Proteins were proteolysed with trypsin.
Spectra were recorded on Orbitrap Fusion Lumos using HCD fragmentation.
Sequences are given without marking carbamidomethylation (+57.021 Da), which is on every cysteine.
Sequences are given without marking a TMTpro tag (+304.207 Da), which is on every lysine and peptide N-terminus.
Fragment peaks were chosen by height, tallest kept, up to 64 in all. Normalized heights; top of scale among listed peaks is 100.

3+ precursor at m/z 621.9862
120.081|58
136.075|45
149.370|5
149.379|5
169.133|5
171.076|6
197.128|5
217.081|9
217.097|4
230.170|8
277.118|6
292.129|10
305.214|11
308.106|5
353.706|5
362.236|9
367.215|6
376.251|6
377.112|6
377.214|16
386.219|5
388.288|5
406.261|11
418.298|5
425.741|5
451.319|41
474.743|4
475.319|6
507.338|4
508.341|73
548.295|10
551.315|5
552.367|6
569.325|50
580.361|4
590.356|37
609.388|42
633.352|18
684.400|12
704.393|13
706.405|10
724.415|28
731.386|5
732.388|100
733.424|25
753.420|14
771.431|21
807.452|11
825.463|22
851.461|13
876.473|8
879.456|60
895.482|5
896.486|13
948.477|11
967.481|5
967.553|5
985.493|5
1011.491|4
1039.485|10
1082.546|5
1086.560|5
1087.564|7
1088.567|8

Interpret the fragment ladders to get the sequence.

The precursor is at m/z 621.9862, its charge is 3+, and its neutral mass is 1862.937 Da.

Here is the y series, read from the C-terminus and starting from water plus a proton (19.018):
y1 451.319: +432.301 = K(+304.21)
y2 508.341: +57.022 = G
y3 609.388: +101.047 = T
y4 724.415: +115.027 = D
y5 825.463: +101.048 = T
y6 985.493: +160.030 = C(+57.02)
From the end of the y ladder to the whole peptide (MH+): 878.45 = an unassigned stretch

b-ion ladder, read starting at the N-terminus, from a single proton (1.007):
b1 406.261: +405.254 = T with the terminal +304.21
b2 569.325: +163.064 = Y
b3 732.388: +163.063 = Y
b4 879.456: +147.068 = F
b5 1039.485: +160.029 = C(+57.02)

The peptide TYYFCTDTGK is the match, with a theoretical mass of 1862.937 Da.

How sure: 0.99
Peak labels: immonium F at 120.081 | immonium Y at 136.075 | TD internal at 217.081 | tag ion at 305.214 | FC internal at 308.106 | y4-H2O²⁺ at 353.706 | CTD internal at 377.112 | b1 at 406.261 | y1 at 451.319 | y2 at 508.341 | b2-H2O at 551.315 | b2 at 569.325 | y3 at 609.388 | a3 at 704.393 | y4-H2O at 706.405 | y4 at 724.415 | b3 at 732.388 | y5-H2O at 807.452 | y5 at 825.463 | a4 at 851.461 | b4 at 879.456 | y6-H2O at 967.481 | y6 at 985.493 | a5 at 1011.491 | b5 at 1039.485